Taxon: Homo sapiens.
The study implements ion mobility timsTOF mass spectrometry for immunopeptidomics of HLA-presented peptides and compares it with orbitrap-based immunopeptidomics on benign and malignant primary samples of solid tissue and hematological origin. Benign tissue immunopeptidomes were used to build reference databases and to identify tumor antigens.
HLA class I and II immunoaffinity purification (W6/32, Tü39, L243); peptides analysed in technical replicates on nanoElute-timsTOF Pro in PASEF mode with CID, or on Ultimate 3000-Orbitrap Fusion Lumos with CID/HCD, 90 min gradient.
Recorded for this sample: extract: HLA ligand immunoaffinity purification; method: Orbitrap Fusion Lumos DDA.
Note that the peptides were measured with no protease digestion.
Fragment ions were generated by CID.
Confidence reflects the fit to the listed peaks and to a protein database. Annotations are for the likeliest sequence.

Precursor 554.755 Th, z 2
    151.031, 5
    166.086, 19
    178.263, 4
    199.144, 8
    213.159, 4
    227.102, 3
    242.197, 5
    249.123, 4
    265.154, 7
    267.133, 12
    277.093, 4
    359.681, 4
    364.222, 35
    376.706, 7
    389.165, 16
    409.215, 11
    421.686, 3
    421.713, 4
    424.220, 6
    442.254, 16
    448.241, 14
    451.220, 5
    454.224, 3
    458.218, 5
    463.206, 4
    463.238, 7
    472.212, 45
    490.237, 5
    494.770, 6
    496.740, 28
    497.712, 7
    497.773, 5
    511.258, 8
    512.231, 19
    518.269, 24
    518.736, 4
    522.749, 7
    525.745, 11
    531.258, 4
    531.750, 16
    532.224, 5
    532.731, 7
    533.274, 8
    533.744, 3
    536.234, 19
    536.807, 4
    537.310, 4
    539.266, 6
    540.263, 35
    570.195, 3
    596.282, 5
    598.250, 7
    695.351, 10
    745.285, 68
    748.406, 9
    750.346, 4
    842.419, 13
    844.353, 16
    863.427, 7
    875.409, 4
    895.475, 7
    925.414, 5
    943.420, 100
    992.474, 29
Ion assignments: y1 (166.086) | y2 (265.154) | y3 (364.222) | y4 (511.258) | b5 (598.250) | b6 (745.285) | b7 (844.353) | b8-H2O (925.414) | b8 (943.420)
Candidates, best first: {"FYTDAM[Oxidation]VVF": "firm, 99%"}
Formula: C53H73N9O15S; Calculated monoisotopic mass: 1107.4947 Da; Explained intensity: 34%; Bonds covered: 4 of 8; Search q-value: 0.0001; Source protein: Beta,beta-carotene 15,15'-dioxygenase (BCO1, Q9HAY6); Organism: Homo sapiens; Neutral mass: 1107.495 Da